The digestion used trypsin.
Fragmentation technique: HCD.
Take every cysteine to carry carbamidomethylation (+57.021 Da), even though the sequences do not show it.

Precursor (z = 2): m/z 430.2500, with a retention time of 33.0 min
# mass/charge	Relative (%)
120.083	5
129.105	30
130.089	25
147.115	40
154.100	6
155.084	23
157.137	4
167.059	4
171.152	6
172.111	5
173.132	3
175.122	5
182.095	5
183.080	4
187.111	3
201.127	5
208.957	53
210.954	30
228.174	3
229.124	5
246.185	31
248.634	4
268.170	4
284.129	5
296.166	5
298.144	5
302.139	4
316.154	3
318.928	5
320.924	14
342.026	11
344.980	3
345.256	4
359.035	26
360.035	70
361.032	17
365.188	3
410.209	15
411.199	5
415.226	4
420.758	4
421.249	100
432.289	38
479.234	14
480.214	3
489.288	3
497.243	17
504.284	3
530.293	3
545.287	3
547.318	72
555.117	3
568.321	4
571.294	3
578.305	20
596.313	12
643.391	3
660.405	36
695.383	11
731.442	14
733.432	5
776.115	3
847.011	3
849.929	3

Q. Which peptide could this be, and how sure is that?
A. QALN(+0.98)SVVK (99%)

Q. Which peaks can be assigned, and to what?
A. 421.25: prec-18^2+ | 547.32: y5 | 147.12: y1 | 432.29: y4 | 660.41: y6 | 246.19: y2 | 129.11: y1-18 | 130.09: y1-17 | 497.24: b5-18 | 410.21: b4-18 | 731.44: y7 | 596.31: b6-18 | 695.38: b7-18 | 201.13: internal LN(+0.98)-28 | 296.17: b3-17 | 172.11: a2 | 182.10: b2-18 | 411.20: b4-17 | 284.13: internal N(+0.98)SV-18 | 229.12: internal LN(+0.98) | 298.14: internal LN(+0.98)S-18 | 345.26: y3 | 415.23: internal LN(+0.98)SV | 302.14: internal N(+0.98)SV | 183.08: b2-17 | 187.11: internal SV | 530.29: y5-17 | 228.17: y2-18 | 316.15: internal LN(+0.98)S

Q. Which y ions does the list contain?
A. y1, y2, y3, y4, y5, y6 and y7.

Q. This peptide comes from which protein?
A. TBC1 domain family member 23 (TBC1D23, Q9NUY8), residues 636 to 643.

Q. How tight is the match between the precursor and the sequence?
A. The error is +5.1 ppm, given a calculated m/z of 430.2478.